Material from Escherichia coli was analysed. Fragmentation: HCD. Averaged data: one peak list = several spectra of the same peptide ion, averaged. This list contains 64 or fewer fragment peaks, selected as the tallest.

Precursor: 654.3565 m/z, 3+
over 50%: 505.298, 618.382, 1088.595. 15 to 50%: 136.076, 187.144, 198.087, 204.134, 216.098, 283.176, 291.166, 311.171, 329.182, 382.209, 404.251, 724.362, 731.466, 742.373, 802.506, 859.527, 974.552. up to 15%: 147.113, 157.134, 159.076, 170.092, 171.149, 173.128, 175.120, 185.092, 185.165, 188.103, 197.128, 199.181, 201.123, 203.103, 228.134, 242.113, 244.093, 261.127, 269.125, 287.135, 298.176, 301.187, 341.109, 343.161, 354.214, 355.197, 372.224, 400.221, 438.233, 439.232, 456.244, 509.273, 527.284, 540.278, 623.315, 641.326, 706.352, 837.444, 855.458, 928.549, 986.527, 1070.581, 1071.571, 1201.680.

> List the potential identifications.
1. GGTLAGTTTLNN(deam)GAILTLSGK - secure, 98%

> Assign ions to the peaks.
147.113 is y1, 159.076 is int(GT), 173.128 is int(LS-CO), 185.092 is int(TT-H2O), 188.103 is a3, 198.087 is b3-H2O, 201.123 is int(LS), 203.103 is int(TT), 204.134 is y2, 216.098 is b3, 228.134 is int(LN), 244.093 is int(N(deam)GA), 291.166 is y3, 301.187 is a4, 311.171 is b4-H2O, 329.182 is b4, 343.161 is int(LNN(deam)), 372.224 is a5, 382.209 is b5-H2O, 400.221 is b5, 404.251 is y4, 439.232 is b6-H2O, 505.298 is y5, 540.278 is b7-H2O, 618.382 is y6, 641.326 is b8-H2O, 731.466 is y7, 742.373 is b9-H2O, 802.506 is y8, 855.458 is b10-H2O, 859.527 is y9, 974.552 is y10, 1070.581 is y11-H2O, 1071.571 is y11-NH3, 1088.595 is y11, 1201.680 is y12

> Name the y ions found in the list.
y1, y2, y3, y4, y5, y6, y7, y8, y9, y10, y11 and y12.

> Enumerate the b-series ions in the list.
b3, b4 and b5.